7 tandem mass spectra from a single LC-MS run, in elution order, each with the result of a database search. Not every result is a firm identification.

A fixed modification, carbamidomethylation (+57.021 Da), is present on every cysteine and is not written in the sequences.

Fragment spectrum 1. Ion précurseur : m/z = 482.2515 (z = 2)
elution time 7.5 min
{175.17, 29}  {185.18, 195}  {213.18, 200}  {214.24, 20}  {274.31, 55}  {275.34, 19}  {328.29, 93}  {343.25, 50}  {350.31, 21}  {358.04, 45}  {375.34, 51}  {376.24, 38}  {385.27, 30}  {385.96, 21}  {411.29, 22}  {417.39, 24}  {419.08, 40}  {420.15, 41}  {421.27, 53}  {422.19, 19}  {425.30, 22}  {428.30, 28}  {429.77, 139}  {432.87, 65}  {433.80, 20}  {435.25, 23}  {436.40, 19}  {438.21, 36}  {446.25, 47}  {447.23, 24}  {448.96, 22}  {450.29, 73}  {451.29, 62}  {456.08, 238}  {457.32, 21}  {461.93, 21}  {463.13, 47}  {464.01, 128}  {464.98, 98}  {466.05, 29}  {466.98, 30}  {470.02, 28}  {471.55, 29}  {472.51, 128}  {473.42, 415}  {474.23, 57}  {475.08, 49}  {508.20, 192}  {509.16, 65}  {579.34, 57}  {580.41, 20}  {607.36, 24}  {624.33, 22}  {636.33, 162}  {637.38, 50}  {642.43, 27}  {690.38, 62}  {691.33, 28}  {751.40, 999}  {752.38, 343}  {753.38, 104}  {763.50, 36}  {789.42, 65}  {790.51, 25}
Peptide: VIDGASM(ox)VR
P(correct): 99%
Modified residues: oxidation on M7; Elemental formula: C39H70N12O14S; Error: +3.0 ppm; Bond coverage: 7 of 8; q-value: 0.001
Fragment ions: 751.40: y7, 473.42: parent-H2O++, 752.38: y7 M+1, 213.18: b2, 185.18: a2, 508.20: y4, 636.33: y6, 328.29: b3, 509.16: y4 M+1, 789.42: b8, 690.38: b7, 579.34: y5, 274.31: y2, 421.27: y3, 637.38: y6 M+1, 438.21: b5-H2O, 385.27: b4, 175.17: y1, 691.33: b7 M+1, 428.30: a5, 790.51: b8 M+1, 580.41: y5 M+1, 422.19: y3 M+1

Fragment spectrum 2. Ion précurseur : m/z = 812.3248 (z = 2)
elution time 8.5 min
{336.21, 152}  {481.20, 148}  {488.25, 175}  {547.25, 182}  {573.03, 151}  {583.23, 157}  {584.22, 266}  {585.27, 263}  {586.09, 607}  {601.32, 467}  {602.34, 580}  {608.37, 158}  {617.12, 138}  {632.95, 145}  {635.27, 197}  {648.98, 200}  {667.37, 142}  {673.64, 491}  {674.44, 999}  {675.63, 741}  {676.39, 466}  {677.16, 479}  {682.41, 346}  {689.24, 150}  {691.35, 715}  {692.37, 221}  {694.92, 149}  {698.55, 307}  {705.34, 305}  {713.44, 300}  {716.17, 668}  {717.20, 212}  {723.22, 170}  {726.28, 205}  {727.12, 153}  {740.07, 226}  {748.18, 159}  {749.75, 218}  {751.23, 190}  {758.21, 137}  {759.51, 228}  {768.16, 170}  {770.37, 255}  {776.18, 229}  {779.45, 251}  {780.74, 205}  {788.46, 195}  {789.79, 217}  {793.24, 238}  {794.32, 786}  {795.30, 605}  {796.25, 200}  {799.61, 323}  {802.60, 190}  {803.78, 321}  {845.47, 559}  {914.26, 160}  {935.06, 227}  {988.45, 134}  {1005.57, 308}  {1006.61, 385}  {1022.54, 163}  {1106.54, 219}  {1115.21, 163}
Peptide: LECDTCGGEGDTGPR
P(correct): 90%
Modified residues: only the fixed ones; Elemental formula: C61H98N20O28S2; Error: +3.1 ppm; Bond coverage: 6 of 14; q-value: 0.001
Fragment ions: 691.35: y13++, 602.34: y6, 845.47: y9, 601.32: b5-H2O, 803.78: parent-H2O++, 1005.57: y10, 779.45: b6, 1106.54: y11, 788.46: y8, 1022.54: b9, 988.45: y10-NH3

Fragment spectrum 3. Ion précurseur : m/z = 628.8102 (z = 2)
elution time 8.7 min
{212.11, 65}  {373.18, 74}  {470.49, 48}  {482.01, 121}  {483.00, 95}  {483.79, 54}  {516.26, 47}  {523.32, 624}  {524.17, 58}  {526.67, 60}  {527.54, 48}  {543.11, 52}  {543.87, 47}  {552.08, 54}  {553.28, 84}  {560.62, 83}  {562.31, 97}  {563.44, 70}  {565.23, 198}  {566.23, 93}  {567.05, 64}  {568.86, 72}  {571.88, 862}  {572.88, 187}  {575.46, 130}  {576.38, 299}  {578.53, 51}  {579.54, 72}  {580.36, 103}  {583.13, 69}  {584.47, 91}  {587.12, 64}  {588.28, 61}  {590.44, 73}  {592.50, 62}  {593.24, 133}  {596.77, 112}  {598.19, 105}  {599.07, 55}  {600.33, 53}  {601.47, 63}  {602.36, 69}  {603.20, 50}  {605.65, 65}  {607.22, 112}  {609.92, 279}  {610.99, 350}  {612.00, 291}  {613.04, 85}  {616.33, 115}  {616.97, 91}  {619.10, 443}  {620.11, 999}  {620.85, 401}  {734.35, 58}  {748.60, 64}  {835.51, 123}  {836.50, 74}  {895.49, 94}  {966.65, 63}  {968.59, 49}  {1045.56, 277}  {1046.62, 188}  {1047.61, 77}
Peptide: NPPISEGSAGAEK
P(correct): 98%
Modified residues: none; Elemental formula: C52H85N15O21; Error: +1.1 ppm; Bond coverage: 4 of 12; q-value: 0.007
Fragment ions: 620.11: parent-H2O++, 571.88: y12++, 523.32: y11++, 619.10: y7, 1045.56: y11, 1046.62: y11 M+1, 835.51: y9 or b9-H2O, 562.31: y6, 602.36: y7-NH3, 212.11: b2

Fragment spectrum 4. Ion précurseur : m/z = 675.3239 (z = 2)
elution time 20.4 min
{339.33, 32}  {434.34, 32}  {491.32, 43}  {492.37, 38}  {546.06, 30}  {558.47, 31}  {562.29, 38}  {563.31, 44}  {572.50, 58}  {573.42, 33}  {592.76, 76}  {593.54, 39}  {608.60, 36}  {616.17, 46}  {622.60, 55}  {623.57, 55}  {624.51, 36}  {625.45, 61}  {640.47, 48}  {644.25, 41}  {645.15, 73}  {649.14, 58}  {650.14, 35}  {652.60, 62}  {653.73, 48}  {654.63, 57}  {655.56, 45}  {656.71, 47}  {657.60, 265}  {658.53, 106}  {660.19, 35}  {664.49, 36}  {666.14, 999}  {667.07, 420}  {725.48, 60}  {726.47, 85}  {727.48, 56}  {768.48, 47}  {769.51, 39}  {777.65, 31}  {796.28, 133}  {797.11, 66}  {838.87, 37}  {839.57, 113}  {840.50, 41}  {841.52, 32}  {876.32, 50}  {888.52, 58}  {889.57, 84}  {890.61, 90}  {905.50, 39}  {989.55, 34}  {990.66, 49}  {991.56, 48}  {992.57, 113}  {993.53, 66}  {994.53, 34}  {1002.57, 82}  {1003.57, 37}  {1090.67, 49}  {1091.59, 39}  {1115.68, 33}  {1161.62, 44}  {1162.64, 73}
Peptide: YAIYATEEAYR
P(correct): 50%
Fragment ions: 666.14: parent-H2O++, 839.57: y7, 1002.57: y8, 768.48: y6, 840.50: y7 M+1, 1003.57: y8 M+1, 1115.68: y9

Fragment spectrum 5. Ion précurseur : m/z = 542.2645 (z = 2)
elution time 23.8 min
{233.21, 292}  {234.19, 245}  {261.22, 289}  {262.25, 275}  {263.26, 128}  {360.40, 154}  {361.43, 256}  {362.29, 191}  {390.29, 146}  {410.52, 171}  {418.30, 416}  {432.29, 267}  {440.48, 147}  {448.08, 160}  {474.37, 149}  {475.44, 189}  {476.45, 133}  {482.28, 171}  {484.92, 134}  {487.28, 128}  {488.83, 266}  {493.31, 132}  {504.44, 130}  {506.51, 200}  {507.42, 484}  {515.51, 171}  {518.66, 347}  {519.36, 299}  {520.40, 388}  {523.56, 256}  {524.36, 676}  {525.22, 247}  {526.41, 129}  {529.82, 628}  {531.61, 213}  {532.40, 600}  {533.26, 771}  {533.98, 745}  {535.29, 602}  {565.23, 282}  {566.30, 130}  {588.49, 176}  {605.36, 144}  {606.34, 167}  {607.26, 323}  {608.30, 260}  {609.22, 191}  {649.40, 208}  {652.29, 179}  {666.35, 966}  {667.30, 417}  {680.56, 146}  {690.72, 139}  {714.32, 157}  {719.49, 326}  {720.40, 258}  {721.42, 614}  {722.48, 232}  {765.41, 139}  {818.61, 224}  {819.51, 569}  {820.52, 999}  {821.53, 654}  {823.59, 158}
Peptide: GFNVFSDAAR
P(correct): 65%
Fragment ions: 666.35: y6, 533.26: parent-H2O++, 667.30: y6 M+1, 418.30: b4, 519.36: y5, 565.23: b5, 432.29: y4, 652.29: b6, 440.48: y8++, 390.29: a4, 765.41: y7, 566.30: b5 M+1

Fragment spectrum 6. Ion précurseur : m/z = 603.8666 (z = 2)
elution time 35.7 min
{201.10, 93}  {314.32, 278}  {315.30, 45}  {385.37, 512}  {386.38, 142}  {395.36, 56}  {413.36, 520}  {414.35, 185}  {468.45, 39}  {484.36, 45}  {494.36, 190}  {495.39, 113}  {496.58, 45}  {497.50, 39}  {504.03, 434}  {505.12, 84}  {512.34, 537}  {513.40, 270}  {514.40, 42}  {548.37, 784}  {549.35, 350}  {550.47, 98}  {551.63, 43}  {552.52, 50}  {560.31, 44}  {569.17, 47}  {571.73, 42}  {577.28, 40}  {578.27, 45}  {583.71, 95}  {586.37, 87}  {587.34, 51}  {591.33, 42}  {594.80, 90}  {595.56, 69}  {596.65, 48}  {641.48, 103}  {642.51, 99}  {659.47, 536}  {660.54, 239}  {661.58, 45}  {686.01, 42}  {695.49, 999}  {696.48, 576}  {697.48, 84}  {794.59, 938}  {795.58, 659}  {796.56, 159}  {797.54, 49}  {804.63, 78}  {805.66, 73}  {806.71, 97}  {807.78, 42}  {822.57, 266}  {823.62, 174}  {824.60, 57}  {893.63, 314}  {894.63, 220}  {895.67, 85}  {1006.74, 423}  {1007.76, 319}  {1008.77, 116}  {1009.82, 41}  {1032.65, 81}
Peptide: TVLVVFYPLR
P(correct): 99%
Modified residues: none; Elemental formula: C60H95N13O13; Error: +1.2 ppm; Bond coverage: 7 of 9; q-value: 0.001
Fragment ions: 695.49: y5, 794.59: y6, 548.37: y4, 696.48: y5 M+1, 512.34: b5, 659.47: b6, 413.36: b4, 385.37: y3, 504.03: y8++, 1006.74: y8, 549.35: y4 M+1, 1007.76: y8 M+1, 893.63: y7, 314.32: b3, 822.57: b7, 660.54: b6 M+1, 894.63: y7 M+1, 494.36: b5-H2O, 414.35: b4 M+1, 823.62: b7 M+1, 386.38: y3 M+1, 641.48: b6-H2O, 201.10: b2, 594.80: parent-H2O++, 1032.65: b9, 804.63: b7-H2O, 395.36: b4-H2O, 484.36: a5

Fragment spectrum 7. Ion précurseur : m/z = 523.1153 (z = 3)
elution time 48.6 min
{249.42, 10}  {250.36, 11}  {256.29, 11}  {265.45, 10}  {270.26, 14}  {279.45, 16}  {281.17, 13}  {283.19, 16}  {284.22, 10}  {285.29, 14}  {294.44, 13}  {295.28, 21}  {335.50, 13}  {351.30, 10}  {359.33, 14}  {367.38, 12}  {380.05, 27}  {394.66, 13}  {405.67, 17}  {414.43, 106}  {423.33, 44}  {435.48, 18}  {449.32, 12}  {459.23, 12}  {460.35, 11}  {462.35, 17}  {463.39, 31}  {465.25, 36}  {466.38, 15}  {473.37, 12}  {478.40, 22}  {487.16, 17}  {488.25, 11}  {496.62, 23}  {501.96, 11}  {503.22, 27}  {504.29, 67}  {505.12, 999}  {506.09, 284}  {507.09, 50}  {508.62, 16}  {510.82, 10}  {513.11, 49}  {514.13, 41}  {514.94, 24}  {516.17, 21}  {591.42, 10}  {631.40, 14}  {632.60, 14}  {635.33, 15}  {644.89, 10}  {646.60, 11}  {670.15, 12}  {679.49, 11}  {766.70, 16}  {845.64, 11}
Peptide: no peptide assigned

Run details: Species of origin: Leishmania infantum. Conditions of this sample: material: promastigote cells; genotype: parental Cas9 T7 (untagged control); treatment: anti-myc pull-down, no bait (control); extract: anti-myc immunoprecipitate, on-bead tryptic digest. The protease used was trypsin. Instrument and fragmentation method: LTQ Orbitrap Velos, CID. MS2 resolution: low (0.5 m/z tolerance).